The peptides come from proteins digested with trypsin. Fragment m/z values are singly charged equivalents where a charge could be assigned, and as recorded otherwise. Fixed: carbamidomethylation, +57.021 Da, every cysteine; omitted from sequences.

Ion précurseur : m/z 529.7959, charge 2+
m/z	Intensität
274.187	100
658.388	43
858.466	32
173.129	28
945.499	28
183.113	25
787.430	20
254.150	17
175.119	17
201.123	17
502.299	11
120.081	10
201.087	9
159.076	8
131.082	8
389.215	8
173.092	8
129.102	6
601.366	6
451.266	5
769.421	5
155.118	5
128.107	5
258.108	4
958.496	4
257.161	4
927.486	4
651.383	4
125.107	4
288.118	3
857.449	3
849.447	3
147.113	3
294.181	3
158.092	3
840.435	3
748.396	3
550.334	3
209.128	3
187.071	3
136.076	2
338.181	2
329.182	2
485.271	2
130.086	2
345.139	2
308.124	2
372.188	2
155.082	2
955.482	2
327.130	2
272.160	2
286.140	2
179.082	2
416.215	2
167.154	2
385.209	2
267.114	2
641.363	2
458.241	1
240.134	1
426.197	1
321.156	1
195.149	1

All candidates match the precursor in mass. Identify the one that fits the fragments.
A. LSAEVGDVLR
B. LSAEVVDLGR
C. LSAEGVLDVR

C, that is, LSAEGVLDVR. Matched b and y ions: 8 for A, 7 for B and 11 for C.

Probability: 99%
Fragment assignments: y1 +R 175.119 | y2 +V 274.187 | y3 +D 389.215 | y4 +L 502.299 | y5 +V 601.366 | y6 +G 658.388 | y7 +E 787.430 | y8 +A 858.466 | y9 +S 945.499 | b2 +LS 201.123 | b3 +A 272.160 | y1-NH3 158.092 | y2-NH3 257.161 | y3-NH3 372.188 | y4-NH3 485.271 | y6-NH3 641.363 | y7-H2O 769.421 | y7-H2O^2+ 385.209 | y9-H2O 927.486 | b2-H2O 183.113 | b3-H2O 254.150 | a2 173.129 | SA-CO internal 131.082 | SA internal 159.076 | AE-CO internal 173.092 | EG internal 187.071 | AE internal 201.087 | AEG internal 258.108 | EGV internal 286.140 | SAE internal 288.118 | SAEG internal 345.139